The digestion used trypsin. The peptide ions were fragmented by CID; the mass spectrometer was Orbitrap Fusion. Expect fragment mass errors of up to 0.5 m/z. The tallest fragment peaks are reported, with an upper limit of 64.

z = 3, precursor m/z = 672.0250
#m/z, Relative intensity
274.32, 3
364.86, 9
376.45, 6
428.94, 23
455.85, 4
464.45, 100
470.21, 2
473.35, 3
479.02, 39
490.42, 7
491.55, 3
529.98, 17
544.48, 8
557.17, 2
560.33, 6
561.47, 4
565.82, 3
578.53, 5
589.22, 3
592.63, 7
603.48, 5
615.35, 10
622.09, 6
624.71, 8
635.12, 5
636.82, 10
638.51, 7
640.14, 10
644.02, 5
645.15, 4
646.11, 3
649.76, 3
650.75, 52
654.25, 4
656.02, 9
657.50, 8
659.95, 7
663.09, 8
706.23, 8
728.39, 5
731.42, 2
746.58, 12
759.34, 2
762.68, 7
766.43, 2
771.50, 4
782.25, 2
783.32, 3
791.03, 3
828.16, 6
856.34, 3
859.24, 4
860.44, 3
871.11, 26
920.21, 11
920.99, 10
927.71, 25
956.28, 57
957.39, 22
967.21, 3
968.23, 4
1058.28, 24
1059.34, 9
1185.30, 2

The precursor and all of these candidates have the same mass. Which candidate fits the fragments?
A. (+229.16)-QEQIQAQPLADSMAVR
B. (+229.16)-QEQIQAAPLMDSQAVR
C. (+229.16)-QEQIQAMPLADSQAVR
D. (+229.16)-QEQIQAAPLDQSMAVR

Answer C: (+229.16)-QEQIQAMPLADSQAVR. Matched b and y ion counts: 7 for A, 9 for B, 14 for C and 7 for D.

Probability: 99%
What each peak is:
464.45,b6++
956.28,y9+
479.02,y9++
871.11,b14++
927.71,b6+
428.94,b5++
957.39,y9+ iso1
529.98,b7++
746.58,y7+
615.35,b3+
364.86,b4++ or y7-H2O++
544.48,y10++
560.33,y5+
578.53,b8++
644.02,y12++
771.50,b12++
473.35,y4+
856.34,b5+
274.32,y2+